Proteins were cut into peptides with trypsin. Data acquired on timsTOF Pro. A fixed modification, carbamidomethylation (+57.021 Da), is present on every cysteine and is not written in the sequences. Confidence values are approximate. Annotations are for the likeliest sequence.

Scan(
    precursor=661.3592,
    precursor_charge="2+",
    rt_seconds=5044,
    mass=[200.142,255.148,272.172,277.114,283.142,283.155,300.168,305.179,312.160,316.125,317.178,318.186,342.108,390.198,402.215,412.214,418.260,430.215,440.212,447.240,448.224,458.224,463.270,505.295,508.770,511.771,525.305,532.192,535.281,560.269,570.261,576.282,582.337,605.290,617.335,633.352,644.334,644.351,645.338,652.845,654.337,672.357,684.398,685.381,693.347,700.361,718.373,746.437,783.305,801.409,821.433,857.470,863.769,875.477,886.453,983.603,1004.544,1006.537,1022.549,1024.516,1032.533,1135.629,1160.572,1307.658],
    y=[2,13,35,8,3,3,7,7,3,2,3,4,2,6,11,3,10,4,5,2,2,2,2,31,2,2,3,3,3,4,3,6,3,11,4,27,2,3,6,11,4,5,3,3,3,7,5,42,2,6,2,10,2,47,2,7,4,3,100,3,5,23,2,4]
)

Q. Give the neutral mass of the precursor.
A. It is 1320.704 Da, since (m/z − 1.00728) × 2 gives that value.

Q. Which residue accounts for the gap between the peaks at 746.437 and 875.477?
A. The gap equals 129.040 and corresponds to glutamate (E), which has a residue mass of 129.043.

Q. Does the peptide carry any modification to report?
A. No modifications to list.

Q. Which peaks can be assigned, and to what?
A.
* 305.179 = y3+
* 418.260 = y4+
* 505.295 = y5+
* 633.352 = y6+
* 317.178 = y6++
* 746.437 = y7+
* 875.477 = y8+
* 1022.549 = y9+
* 511.771 = y9++
* 1135.629 = y10+
* 300.168 = b2+
* 447.240 = b3+
* 576.282 = b4+
* 857.470 = y8-H2O+
* 1004.544 = y9-H2O+
* 886.453 = b7-H2O+
* 272.172 = a2+
* 652.845 = p-NH3++
* 277.114 = int. FE
* 390.198 = int. LFE
* 458.224 = int. ELQS

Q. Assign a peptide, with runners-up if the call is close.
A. {"WLFELQSLTGK": "99%"}

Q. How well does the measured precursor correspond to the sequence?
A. Theoretical m/z 661.3612; mass error -3.0 ppm.